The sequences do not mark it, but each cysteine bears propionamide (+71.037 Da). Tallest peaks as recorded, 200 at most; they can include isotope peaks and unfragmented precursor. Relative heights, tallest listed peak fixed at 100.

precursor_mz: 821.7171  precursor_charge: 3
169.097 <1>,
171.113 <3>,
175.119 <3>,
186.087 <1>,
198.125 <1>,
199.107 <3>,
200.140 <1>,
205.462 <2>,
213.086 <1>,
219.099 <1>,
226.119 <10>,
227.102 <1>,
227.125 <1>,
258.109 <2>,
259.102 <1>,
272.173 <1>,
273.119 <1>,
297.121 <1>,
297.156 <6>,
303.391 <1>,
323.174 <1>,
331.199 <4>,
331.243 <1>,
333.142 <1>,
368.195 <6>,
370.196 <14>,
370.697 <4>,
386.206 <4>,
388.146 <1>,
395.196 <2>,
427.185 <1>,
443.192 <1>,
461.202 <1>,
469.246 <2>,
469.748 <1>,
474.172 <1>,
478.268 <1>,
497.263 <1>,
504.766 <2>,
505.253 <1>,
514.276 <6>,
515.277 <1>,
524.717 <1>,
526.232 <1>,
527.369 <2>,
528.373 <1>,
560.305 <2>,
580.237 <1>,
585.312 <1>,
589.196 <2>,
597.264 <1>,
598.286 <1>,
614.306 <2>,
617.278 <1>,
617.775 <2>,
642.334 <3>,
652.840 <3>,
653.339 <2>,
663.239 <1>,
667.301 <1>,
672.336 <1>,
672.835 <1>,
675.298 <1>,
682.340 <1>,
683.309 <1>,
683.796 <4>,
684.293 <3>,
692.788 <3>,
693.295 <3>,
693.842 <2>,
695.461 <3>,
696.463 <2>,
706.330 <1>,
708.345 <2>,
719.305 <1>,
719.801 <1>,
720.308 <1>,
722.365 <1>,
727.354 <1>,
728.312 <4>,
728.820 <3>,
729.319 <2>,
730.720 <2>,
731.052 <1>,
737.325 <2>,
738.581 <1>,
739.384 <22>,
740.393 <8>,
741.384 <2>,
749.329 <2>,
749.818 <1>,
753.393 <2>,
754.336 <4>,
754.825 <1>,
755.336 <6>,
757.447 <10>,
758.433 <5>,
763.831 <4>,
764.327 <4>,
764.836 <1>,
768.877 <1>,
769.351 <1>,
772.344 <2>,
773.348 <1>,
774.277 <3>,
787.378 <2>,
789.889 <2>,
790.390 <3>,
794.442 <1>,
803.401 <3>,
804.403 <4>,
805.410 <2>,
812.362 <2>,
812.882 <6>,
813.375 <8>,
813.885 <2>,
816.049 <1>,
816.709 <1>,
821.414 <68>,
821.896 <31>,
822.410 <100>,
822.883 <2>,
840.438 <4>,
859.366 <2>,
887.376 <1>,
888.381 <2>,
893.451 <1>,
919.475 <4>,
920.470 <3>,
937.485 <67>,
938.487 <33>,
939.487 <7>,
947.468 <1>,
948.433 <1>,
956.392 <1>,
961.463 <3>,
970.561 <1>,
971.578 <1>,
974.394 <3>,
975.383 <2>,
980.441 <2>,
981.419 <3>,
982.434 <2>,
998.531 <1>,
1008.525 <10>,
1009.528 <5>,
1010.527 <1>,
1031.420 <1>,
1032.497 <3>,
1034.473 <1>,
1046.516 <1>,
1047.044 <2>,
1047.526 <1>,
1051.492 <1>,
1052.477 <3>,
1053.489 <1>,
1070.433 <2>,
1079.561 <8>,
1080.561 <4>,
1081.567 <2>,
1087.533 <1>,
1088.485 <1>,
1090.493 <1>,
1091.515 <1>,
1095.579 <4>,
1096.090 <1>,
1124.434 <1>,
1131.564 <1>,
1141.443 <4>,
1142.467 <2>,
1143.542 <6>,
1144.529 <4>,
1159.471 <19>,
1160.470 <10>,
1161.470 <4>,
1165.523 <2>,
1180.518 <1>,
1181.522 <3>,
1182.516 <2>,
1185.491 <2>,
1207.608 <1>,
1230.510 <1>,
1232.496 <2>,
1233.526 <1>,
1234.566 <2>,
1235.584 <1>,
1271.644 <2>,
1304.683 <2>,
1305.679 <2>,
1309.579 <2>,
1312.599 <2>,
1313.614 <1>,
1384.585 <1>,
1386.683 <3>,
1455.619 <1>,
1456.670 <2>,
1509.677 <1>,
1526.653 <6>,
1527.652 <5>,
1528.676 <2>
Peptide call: AKADPDCSN[Deamidated]GQPQAAPTPGAPQNR (very high)
PTMs: deamidation on N9; Precursor mass error: +2.0 ppm; Cleavages seen: 17 of 23; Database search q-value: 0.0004; Species: Homo sapiens; Observed mass: 2462.129 Da
Ions assigned: 175.119 = y1, 514.276 = y4, 585.312 = y5, 642.334 = y6, 739.384 = y7, 370.196 = y7^2, 840.438 = y8, 937.485 = y9, 469.246 = y9^2, 1008.525 = y10, 504.766 = y10^2, 1079.561 = y11, 1207.608 = y12, 1304.683 = y13, 652.840 = y13^2, 755.336 = y22^3, 200.140 = b2, 386.206 = b4, 598.286 = b6, 859.366 = b8, 974.394 = b9, 1031.420 = b10, 1159.471 = b11, 580.237 = b11^2, 1384.585 = b13, 692.788 = b13^2, 1455.619 = b14, 728.312 = b14^2, 1526.653 = b15, 763.831 = b15^2, 812.362 = b16^2, 722.365 = y7-NH3, 919.475 = y9-H2O, 1088.485 = y21-NH3^2, 368.195 = b4-H2O, 956.392 = b9-H2O, 683.796 = b13-H2O^2, 719.305 = b14-H2O^2, 719.801 = b14-NH3^2, 754.825 = b15-H2O^2, 816.049 = precursor-NH3^3, 169.097 = int AP, 171.113 = int PT-CO, 186.087 = int GQ, 198.125 = int QP-CO, 199.107 = int PT, 213.086 = int DP, 226.119 = int QP, 297.156 = int PQA, 323.174 = int PGAP, 388.146 = int SN[Deamidated]GQ, 589.196 = int PDCSN[Deamidated], 227.125 = int QP isotope, 370.697 = y7^2 isotope, 469.748 = y9^2 isotope, 515.277 = y4 isotope, 653.339 = y13^2 isotope, 684.293 = b13-H2O^2 isotope, 693.295 = b13^2 isotope, 720.308 = b14-NH3^2 isotope, 728.820 = b14^2 isotope, 729.319 = b14^2 2nd isotope, 740.393 = y7 isotope, 764.327 = b15^2 isotope, 938.487 = y9 isotope, 939.487 = y9 2nd isotope, 1009.528 = y10 isotope, 1010.527 = y10 2nd isotope, 1080.561 = y11 isotope, 1081.567 = y11 2nd isotope, 1160.470 = b11 isotope, 1161.470 = b11 2nd isotope, 1305.679 = y13 isotope, 1527.652 = b15 isotope

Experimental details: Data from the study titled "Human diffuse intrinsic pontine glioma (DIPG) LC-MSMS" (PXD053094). Taxon: Homo sapiens. The sample: material: anti-Flag immunoprecipitate from whole-cell lysate; extract: Flag affinity pull-down, SDS-PAGE gel bands. The sample was digested using trypsin. Instrument: Q Exactive HF, HCD.